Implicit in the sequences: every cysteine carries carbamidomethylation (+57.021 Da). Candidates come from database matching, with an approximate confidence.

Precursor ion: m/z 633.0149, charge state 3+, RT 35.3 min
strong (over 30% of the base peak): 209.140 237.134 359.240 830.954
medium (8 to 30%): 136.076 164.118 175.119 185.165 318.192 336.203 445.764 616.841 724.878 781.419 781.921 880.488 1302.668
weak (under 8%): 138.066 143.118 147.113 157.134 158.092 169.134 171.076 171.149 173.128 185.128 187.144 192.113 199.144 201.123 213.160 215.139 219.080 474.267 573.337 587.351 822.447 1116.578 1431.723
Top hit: HVVITDVNEFRLDLAR
Match confidence: very strong
Runners-up: none
Modifications: none; Chemical formula: C84H137N25O25; Calculated monoisotopic mass: 1896.0217 Da; From protein: L-threonine 3-dehydrogenase (tdh, B6ESA4); Residues: 192-207; Taxon: Aliivibrio salmonicida; Precursor neutral mass: 1896.023 Da; Order not fixed by the main ion series: T5-D6, V7-E9, F10-R11, L14-A15
Interpreted peaks: LA-CO internal at 157.134; y1-NH3 at 158.092; VV-CO internal at 171.149; y1 at 175.119; LA internal at 185.128; VI-CO internal at 185.165; IT-CO internal at 187.144; VV internal at 199.144; a2 at 209.140; VI internal at 213.160; IT internal at 215.139; b2 at 237.134; b3-H2O at 318.192; b3 at 336.203; y3 at 359.240; y7^2 at 445.764; y4 at 474.267; y5 at 587.351; y10^2 at 616.841; y12^2 at 724.878; y13^2 at 781.419; y13^2 isotope at 781.921; y14-NH3^2 at 822.447; y14^2 at 830.954; y15^2 at 880.488; y9-NH3 at 1116.578; y12-NH3 at 1431.723

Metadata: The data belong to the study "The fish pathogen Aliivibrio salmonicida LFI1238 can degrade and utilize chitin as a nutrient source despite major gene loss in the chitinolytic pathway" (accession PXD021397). The sample material stems from Aliivibrio salmonicida LFI1238. Sample conditions: strain: LFI1238; medium: minimal medium with 1% beta-chitin as sole carbon source; time: mid-exponential phase. The protein sample was treated with trypsin for digestion. Acquisition: HCD on Q Exactive.